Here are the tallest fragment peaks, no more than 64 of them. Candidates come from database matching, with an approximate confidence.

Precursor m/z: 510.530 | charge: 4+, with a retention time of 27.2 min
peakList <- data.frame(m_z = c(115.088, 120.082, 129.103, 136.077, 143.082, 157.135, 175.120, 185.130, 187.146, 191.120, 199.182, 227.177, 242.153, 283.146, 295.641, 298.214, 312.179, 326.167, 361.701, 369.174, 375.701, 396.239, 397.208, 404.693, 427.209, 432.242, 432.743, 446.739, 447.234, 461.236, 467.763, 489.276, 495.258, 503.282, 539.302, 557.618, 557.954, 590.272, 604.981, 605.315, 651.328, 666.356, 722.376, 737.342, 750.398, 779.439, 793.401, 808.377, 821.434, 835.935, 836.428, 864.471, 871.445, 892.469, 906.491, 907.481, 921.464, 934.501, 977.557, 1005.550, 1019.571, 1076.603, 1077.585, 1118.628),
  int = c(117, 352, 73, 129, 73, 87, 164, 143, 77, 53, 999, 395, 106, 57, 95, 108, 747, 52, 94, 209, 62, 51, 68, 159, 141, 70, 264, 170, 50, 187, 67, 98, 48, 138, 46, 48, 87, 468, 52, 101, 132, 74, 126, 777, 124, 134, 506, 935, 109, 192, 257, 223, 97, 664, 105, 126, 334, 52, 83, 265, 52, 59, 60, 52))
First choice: LLAAPRPGGEGVLAFYDHR
Reliability: 99%
Other candidates: nothing close
Mods: none
Chemical formula: C93H143N27O25
Matched intensity: 62%
Protein: 4-amino-4-deoxychorismate lyase (C3Y92_13555, A0A4P6HLW6)
Protein positions: 14-32
Neutral mass: 2038.091 Da
Order not fixed by the main ion series: P5-G11
Ions assigned: 115.088 (int AA-CO); 120.082 (immonium F); 136.077 (immonium Y); 143.082 (int AA); 157.135 (int LA-CO); 175.120 (y1); 185.130 (int LA); 199.182 (a2); 227.177 (b2); 295.641 (y4²⁺); 298.214 (b3); 312.179 (y2); 369.174 (y5²⁺); 396.239 (int AAPR); 404.693 (y6²⁺); 427.209 (y3); 461.236 (y7²⁺); 557.618 (y15³⁺); 557.954 (y15³⁺ iso1); 590.272 (y4); 604.981 (y17³⁺); 605.315 (y17³⁺ iso1); 737.342 (y5); 808.377 (y6); 835.935 (y15²⁺); 864.471 (b17²⁺); 871.445 (y16²⁺); 921.464 (y7); 1019.571 (b11)

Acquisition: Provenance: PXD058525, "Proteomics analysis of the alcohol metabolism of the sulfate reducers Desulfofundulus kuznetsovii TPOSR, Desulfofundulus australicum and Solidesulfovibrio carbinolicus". Sample details: material: cells; genotype: wild type; treatment: electron donor: ethanol; dose: 20 mM; medium: sulfate basal medium with cobalt and vitamin B12; time: mid-exponential phase. Proteolysis was carried out with trypsin. Spectra were recorded on Orbitrap Exploris 480 using HCD fragmentation.